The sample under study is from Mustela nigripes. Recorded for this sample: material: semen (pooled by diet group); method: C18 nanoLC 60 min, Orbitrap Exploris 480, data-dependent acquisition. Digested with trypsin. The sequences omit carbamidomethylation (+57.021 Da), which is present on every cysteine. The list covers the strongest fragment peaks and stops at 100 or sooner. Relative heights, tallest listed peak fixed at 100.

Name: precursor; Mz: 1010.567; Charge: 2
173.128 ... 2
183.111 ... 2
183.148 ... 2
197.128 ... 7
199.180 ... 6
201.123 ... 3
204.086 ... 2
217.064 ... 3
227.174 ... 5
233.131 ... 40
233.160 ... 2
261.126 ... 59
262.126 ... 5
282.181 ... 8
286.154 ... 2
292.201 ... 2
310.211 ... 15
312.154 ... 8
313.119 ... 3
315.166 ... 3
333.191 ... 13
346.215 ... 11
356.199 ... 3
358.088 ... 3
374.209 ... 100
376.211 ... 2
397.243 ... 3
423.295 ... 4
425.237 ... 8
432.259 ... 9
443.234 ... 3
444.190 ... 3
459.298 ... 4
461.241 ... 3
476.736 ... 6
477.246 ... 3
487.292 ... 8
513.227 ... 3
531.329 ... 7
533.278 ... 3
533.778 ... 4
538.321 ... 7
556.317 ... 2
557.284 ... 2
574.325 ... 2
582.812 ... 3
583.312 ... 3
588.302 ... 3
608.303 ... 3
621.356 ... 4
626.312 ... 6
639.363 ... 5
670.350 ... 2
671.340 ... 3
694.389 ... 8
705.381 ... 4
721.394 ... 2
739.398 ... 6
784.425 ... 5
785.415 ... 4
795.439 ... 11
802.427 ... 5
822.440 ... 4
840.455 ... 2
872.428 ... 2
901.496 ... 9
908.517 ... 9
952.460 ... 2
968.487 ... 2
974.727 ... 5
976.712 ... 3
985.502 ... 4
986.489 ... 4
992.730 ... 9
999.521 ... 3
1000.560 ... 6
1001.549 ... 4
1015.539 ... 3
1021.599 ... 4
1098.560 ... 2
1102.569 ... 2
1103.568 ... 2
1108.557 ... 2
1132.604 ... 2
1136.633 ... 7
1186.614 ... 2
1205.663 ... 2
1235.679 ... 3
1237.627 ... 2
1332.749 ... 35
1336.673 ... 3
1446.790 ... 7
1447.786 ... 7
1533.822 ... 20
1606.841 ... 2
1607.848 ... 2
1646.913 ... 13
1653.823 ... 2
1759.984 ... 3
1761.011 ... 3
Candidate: M[Oxidation]LIISNPVDILTYVVWK
Match probability: 0.99
Not ruled out: none
Mods: oxidation on M1
Molecular formula: C96H154N20O25S
Calculated monoisotopic mass: 2019.1115 Da
Share of listed intensity explained: 70%
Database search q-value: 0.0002
Measured neutral mass: 2019.119 Da
Order not fixed by the main ion series: M1-L2, W16-K17
Fragment ions:
ion	m/z
b3	374.209
b2	261.126
a2	233.131
y11	1332.749
y13	1533.822
b3-CH4SO	310.211
y14	1646.913
y2	333.191
y6	795.439
a3	346.215
y3	432.259
y7	908.517
b4	487.292
y5	694.389
PVD internal	312.154
PVDI internal	425.237
PVDIL internal	538.321
y12 M+1	1447.786
y4	531.329
y12	1446.790
b2-CH4SO	197.128
y9	1136.633
LI-CO internal	199.180
LI internal	227.174
y8	1021.599
a4	459.298
b4-CH4SO	423.295
b7	785.415
precursor-H2O^2	1001.549
y15	1759.984
b6-NH3	671.340
b3-H2O	356.199
IS internal	201.123
b9	999.521
ISN internal	315.166
b6-H2O	670.350
IS-H2O internal	183.111
b5	574.325
b5-H2O	556.317
VW internal	286.154
IS-CO internal	173.128